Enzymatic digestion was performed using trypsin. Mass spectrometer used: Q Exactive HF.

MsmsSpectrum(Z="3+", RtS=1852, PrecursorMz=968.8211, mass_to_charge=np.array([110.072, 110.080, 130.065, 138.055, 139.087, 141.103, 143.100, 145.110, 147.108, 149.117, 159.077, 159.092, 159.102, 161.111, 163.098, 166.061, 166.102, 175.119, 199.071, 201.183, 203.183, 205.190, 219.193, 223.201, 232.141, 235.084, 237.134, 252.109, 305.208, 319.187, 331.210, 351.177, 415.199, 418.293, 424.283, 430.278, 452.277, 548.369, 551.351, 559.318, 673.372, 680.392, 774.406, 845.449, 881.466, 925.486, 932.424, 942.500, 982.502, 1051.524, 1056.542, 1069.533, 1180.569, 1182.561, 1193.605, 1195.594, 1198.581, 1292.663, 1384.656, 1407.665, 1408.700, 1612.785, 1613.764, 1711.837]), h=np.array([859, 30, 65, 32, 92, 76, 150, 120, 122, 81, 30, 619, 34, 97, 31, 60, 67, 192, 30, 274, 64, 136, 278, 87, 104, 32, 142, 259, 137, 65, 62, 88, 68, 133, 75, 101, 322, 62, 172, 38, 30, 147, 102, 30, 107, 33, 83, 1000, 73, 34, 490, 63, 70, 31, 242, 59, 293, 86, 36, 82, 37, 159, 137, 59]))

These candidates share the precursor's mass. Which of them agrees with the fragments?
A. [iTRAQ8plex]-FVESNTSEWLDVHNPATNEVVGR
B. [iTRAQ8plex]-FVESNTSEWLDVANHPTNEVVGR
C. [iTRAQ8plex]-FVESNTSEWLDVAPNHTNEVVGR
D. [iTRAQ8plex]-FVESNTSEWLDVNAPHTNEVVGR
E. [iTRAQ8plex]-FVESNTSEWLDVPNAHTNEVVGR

The peptide is [iTRAQ8plex]-FVESNTSEWLDVHNPATNEVVGR (A). Matched ions (b and y): 22 for A, 19 for B, 19 for C, 19 for D and 19 for E.

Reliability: firm
Peak identities: [(110.072, "Imm-H"), (159.092, "Imm-W"), (175.119, "y1"), (232.141, "y2"), (237.134, "int. VH"), (252.109, "int. HN"), (331.210, "y3"), (351.177, "int. VHN"), (415.199, "int. WLD"), (424.283, "a1"), (430.278, "y4"), (452.277, "b1"), (551.351, "b2"), (559.318, "y5"), (673.372, "y6"), (680.392, "b3"), (774.406, "y7"), (845.449, "y8"), (881.466, "b5"), (925.486, "y9-NH3"), (942.500, "y9"), (982.502, "b6"), (1051.524, "b7-H2O"), (1056.542, "y10"), (1069.533, "b7"), (1180.569, "b8-H2O"), (1193.605, "y11"), (1198.581, "b8"), (1292.663, "y12"), (1384.656, "b9"), (1612.785, "b11"), (1711.837, "b12")]